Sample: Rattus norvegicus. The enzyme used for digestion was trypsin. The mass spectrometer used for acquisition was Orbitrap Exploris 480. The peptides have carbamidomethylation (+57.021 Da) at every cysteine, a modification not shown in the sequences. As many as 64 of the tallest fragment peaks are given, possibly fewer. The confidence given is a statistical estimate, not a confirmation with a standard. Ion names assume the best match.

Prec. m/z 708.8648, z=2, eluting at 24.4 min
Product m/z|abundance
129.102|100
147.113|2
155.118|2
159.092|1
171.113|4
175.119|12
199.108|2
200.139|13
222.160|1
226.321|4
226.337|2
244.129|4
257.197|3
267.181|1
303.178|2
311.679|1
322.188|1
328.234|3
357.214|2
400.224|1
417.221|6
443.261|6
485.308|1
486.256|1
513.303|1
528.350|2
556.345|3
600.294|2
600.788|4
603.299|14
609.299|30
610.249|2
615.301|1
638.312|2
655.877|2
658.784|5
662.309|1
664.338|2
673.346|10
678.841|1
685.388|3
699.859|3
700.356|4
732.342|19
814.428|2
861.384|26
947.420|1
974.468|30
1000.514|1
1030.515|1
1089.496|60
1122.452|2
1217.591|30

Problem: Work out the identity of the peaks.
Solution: 175.119 (y1+ +R), 303.178 (y2+ +Q), 417.221 (y3+ +N), 603.299 (y4+ +W), 732.342 (y5+ +E), 861.384 (y6+ +E), 974.468 (y7+ +L), 1089.496 (y8+ +D), 1217.591 (y9+ +K), 609.299 (y9++), 673.346 (y10++ +K), 200.139 (b2+ +AK), 328.234 (b3+ +K), 443.261 (b4+ +D), 556.345 (b5+ +L), 685.388 (b6+ +E), 814.428 (b7+ +E), 1000.514 (b8+ +W), 600.294 (y9-H2O++), 600.788 (y9-NH3++), 664.338 (y10-H2O++), 528.350 (a5+), 699.859 (precursor-H2O++), 700.356 (precursor-NH3++), 244.129 (internal-KD), 257.197 (internal-KK), 357.214 (internal-KDL), 485.308 (internal-KKDL), 486.256 (internal-KDLE), 159.092 (immonium W)

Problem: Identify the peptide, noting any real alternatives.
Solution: AKKDLEEWNQR
Confidence: near certain

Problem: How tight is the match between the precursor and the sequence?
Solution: With a calculated m/z of 708.8651, the error comes to -0.5 ppm.

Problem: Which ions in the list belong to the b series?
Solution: b2, b3, b4, b5, b6, b7 and b8.

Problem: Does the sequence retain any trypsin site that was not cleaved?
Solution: No cut occurred after K2 and K3, so the count is 2.